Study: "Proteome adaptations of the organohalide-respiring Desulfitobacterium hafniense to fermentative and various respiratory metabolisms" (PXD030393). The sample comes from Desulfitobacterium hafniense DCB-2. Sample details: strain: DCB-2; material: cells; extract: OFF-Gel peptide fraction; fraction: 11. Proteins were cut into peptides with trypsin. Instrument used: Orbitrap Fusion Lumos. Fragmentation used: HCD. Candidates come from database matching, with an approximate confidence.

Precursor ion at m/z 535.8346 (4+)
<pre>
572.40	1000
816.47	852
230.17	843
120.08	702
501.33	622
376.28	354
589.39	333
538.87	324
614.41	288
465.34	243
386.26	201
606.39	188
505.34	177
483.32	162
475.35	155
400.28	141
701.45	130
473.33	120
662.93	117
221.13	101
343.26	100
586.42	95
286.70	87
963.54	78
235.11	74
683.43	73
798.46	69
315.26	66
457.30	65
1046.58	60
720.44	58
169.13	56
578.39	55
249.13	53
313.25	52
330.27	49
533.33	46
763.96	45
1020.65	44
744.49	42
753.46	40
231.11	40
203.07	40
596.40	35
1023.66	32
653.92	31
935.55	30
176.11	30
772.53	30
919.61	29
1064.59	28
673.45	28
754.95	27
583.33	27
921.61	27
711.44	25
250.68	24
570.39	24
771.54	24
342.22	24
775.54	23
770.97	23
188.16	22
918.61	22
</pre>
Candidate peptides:
* (+229.16)-IGTLSDFTFK(+229.16)PVK(+229.16) [99%]
Theoretical neutral mass: 2139.2912 Da
Explained intensity: 88%
Cleavages seen: 12 of 12
Neutral mass: 2139.309 Da
Peptide ends: one end was not made by the enzyme
Peak annotations:
  120.08 Imm-F
  203.07 internal SD
  221.13 internal FT-CO
  230.17 intact tag
  231.11 internal FT-H2O
  249.13 internal FT
  286.70 y3++
  315.26 a1
  343.26 b1
  376.28 y1
  400.28 b2
  465.34 y4++
  473.33 a3
  475.35 y2
  483.32 b3-H2O
  501.33 b3
  505.34 internal FK(+229.16)
  538.87 y5++
  572.40 y3
  586.42 a4
  589.39 y6++
  596.40 b4-H2O
  606.39 internal TFK(+229.16)
  614.41 b4
  653.92 y7-H2O++
  662.93 y7++
  673.45 a5
  683.43 b5-H2O
  701.45 b5
  711.44 y8-H2O++
  720.44 y8++
  753.46 internal FTFK(+229.16)
  754.95 y9-H2O++
  763.96 y9++
  798.46 b6-H2O
  816.47 b6
  935.55 a7
  963.54 b7
  1046.58 b8-H2O
  1064.59 b8